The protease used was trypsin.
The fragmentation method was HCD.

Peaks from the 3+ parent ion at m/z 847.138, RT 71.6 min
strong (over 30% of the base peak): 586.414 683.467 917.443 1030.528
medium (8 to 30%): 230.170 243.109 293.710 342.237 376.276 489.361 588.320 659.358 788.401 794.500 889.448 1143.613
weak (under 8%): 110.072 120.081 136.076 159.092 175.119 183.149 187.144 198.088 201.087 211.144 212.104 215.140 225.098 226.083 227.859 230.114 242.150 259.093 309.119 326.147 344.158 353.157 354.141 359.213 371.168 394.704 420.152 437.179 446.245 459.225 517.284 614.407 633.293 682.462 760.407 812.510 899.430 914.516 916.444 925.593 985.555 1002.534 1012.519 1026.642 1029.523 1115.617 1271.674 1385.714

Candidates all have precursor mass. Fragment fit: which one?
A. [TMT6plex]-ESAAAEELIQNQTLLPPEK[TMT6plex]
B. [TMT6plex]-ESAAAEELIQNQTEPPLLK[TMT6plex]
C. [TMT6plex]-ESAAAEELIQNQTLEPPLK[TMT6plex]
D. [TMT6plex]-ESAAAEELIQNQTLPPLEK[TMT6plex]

[TMT6plex]-ESAAAEELIQNQTLEPPLK[TMT6plex], option C. Looking at matched b and y ions, we get 15 for A, 15 for B, 20 for C and 15 for D.

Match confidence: 0.99
Identified fragments: 376.276 -> y1, 489.361 -> y2, 586.414 -> y3, 293.710 -> y3++, 683.467 -> y4, 342.237 -> y4++, 812.510 -> y5, 925.593 -> y6, 1026.642 -> y7, 359.213 -> b1, 446.245 -> b2, 517.284 -> b3, 588.320 -> b4, 659.358 -> b5, 788.401 -> b6, 917.443 -> b7, 1030.528 -> b8, 1143.613 -> b9, 1271.674 -> b10, 1385.714 -> b11, 794.500 -> y5-H2O, 899.430 -> b7-H2O, 1012.519 -> b8-H2O, 760.407 -> a6, 889.448 -> a7, 1002.534 -> a8, 1115.617 -> a9, 183.149 -> int PL-CO, 187.144 -> int TL-CO, 201.087 -> int AE, 211.144 -> int PL, 212.104 -> int QT-H2O, 215.140 -> int TL, 230.114 -> int QT, 242.150 -> int IQ, 243.109 -> int QN, 259.093 -> int EE, 326.147 -> int NQT-H2O, 344.158 -> int NQT, 371.168 -> int QNQ, 230.170 -> tag ion